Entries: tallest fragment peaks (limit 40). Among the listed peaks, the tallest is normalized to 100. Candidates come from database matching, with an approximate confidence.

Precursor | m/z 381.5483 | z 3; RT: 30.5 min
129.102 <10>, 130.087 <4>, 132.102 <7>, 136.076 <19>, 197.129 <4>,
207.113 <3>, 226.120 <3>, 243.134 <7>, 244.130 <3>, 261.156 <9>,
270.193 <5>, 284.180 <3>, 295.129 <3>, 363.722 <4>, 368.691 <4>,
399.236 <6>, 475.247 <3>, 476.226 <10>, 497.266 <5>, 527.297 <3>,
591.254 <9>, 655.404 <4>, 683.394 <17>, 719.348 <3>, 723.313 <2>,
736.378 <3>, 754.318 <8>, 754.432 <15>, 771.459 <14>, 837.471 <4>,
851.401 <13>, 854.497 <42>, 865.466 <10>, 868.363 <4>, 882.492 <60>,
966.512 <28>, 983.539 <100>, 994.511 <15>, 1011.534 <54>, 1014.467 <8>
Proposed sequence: RLEQRAQEL [99%]
Modifications: none | Formula: C47H83N17O16 | Error: +2.4 ppm | Matched intensity: 67% | From protein: Laminin subunit beta-2 (LAMB2, P55268) | Species: Homo sapiens | Observed mass: 1141.623 Da | Residues the ladder does not order: R1-L2
What each peak is: 132.102 y1, 243.134 y2-H2O, 270.193 b2, 399.236 b3, 497.266 b8-H2O^2+, 527.297 b4, 655.404 a5, 683.394 b5, 754.432 b6, 854.497 a7, 865.466 b7-NH3, 882.492 b7, 983.539 a8, 994.511 b8-NH3, 1011.534 b8

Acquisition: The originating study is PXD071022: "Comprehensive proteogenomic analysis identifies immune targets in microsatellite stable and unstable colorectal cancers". The biological material was derived from Homo sapiens. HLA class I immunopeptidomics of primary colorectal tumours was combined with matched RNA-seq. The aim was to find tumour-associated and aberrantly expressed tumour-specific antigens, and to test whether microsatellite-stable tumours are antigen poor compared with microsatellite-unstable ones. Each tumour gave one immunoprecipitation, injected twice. Conditions of this sample: material: primary tumor tissue (colon); clinical group: gastrointestinal stromal tumor; extract: HLA class I peptides (W6/32 immunoprecipitation). The workflow contained no protease digestion step. Measured on Orbitrap Ascend.